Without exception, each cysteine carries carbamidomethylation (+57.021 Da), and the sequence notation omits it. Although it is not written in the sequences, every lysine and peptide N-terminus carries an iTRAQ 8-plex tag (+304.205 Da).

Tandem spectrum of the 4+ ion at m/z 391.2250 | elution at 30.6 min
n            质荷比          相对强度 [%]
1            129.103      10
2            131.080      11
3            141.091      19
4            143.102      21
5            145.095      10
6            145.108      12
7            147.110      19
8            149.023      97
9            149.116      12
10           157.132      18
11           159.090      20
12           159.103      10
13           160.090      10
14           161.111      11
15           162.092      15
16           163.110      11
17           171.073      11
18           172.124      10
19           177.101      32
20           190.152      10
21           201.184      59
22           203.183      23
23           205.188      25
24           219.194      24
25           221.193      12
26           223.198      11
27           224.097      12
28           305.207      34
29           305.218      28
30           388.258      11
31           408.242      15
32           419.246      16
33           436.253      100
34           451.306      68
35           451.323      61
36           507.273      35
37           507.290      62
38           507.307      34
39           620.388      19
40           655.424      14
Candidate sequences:
#1 MAIESAGFK (90%)
Modified residues: only the fixed ones
Chemical formula: C56[13C]14H116N16[15N]2O19S
Precursor error: -5.5 ppm
Explained intensity: 22%
Cleavages seen: 3 of 8
From protein: Calpain-1 catalytic subunit (IARS1, A0ABI7ZY33)
Position in protein: 730-738
Protein's organism: Felis catus
Observed mass: 1560.871 Da
Explained peaks: 436.253 is b1; 451.323 is y1; 507.290 is b2

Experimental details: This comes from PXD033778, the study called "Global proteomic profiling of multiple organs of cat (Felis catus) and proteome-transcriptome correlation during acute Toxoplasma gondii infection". This one is from Felis catus. Protease for the digest: trypsin. MS instrument: TripleTOF 5600.